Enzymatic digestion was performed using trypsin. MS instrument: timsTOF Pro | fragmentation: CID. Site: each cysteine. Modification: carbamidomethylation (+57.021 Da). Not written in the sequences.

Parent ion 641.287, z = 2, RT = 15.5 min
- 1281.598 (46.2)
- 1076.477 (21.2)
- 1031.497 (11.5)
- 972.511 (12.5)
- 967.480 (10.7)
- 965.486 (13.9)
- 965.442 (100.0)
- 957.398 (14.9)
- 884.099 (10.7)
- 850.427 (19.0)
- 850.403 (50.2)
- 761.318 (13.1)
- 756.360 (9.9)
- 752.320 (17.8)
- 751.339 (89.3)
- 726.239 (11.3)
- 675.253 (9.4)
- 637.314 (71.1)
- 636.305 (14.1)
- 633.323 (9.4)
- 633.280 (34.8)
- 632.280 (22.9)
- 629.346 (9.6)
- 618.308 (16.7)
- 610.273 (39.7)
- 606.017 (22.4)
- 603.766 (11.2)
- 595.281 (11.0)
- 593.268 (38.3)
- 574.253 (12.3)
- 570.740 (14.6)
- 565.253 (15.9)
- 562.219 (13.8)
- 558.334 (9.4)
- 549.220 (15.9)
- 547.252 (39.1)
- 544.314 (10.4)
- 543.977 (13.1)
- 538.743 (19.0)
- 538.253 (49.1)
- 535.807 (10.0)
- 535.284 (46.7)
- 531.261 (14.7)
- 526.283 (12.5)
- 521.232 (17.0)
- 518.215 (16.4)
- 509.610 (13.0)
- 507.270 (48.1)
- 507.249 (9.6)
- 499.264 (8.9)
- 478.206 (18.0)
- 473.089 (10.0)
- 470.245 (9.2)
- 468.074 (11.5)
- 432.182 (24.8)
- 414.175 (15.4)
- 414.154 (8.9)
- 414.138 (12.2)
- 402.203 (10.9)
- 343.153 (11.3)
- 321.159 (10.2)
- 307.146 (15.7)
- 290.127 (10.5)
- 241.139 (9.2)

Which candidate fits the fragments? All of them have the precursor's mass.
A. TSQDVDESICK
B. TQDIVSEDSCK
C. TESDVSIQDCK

A, which is TSQDVDESICK. Matched b and y ions: 7 for A, 1 for B and 1 for C.

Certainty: 99%
Identified fragments: 307.146 = y2 +CK | 507.270 = y4 +SI | 636.305 = y5 +E | 751.339 = y6 +D | 850.403 = y7 +V | 965.442 = y8 +D | 547.252 = y9^2+ +Q | 432.182 = b4 | 618.308 = y5-H2O | 1076.477 = y9-NH3 | 538.253 = y9-H2O^2+ | 538.743 = y9-NH3^2+ | 414.154 = b4-H2O | 957.398 = b9-H2O | 632.280 = parent-H2O^2+